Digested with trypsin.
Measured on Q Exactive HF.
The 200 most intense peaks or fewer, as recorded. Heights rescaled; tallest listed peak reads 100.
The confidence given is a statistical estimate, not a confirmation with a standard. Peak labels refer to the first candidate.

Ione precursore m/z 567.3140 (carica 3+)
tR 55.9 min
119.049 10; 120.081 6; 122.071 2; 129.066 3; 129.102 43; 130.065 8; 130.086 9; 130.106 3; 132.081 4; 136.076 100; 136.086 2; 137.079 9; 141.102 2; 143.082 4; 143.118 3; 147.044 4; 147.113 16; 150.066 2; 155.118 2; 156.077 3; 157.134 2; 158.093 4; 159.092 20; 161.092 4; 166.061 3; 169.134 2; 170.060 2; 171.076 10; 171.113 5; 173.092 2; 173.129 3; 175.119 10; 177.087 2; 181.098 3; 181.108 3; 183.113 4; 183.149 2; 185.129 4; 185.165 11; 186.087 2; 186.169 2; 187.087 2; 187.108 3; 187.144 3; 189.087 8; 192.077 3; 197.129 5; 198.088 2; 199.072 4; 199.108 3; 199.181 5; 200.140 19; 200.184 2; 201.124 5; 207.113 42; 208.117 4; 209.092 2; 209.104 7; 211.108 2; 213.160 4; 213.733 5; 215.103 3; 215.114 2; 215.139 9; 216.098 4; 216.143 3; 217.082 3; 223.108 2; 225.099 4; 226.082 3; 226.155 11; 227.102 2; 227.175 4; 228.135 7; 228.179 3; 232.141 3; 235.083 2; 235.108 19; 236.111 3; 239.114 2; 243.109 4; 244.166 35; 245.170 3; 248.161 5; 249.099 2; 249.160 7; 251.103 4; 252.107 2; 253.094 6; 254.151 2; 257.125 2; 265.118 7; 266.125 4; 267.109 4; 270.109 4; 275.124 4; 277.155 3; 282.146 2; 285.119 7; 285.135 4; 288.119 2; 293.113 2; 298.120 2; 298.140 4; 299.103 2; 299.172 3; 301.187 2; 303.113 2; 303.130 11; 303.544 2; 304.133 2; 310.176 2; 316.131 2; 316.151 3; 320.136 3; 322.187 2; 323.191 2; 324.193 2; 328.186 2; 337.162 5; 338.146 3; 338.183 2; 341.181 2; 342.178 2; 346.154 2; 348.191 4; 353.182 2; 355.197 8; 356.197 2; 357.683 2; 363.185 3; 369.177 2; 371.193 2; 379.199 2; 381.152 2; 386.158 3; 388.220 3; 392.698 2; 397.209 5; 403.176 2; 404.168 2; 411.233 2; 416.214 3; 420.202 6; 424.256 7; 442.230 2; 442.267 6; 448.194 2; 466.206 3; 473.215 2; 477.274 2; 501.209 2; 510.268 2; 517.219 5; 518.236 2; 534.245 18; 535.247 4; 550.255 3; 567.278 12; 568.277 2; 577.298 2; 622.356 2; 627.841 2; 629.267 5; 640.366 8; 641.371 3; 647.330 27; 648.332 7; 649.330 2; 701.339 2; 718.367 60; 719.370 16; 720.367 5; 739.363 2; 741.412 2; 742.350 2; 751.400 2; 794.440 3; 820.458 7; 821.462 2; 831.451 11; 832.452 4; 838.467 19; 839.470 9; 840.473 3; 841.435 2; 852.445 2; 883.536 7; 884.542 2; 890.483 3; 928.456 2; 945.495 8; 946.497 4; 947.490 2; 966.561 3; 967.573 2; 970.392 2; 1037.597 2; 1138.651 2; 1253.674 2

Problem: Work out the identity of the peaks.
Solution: 147.113 y(1) +K; 244.166 y(2) +P; 442.267 y(4) +PT; 640.366 y(6) +PT; 741.412 y(7) +T; 838.467 y(8) +P; 966.561 y(9) +K; 1037.597 y(10) +A; 1138.651 y(11) +T; 1253.674 y(12) +D; 235.108 b(2) +AY; 348.191 b(3) +L; 129.102 y(1)-H2O; 130.086 y(1)-NH3; 226.155 y(2)-H2O; 328.186 y(3)-NH3; 424.256 y(4)-H2O; 622.356 y(6)-H2O; 820.458 y(8)-H2O; 207.113 a(2); 270.109 int. DTA-H2O; 288.119 int. DTA; 298.140 int. VDT-H2O; 301.187 int. TAK; 316.151 int. VDT; 397.209 int. PTPT; 416.214 int. DTAK; 136.076 imm Y; 130.106 y(1)-H2O 13C; 137.079 imm Y 13C; 208.117 a(2) 13C; 236.111 b(2) 13C; 245.170 y(2) 13C; 641.371 y(6) 13C; 821.462 y(8)-H2O 13C; 839.470 y(8) 13C; 840.473 y(8) 13C2; 967.573 y(9) 13C

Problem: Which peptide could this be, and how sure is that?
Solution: AYLVDTAKPTPTPTPK (99%)

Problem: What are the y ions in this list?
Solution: y1, y2, y4, y6, y7, y8, y9, y10, y11 and y12.

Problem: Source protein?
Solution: Bifunctional autolysin (QU38_05510, A0AA40JNY6), residues 589 to 604; it is shared, with other genes numbering 14.

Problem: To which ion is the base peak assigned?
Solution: The signal at m/z 136.076 corresponds to imm Y, namely the immonium ion of tyrosine.

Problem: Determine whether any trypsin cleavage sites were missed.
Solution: No, none.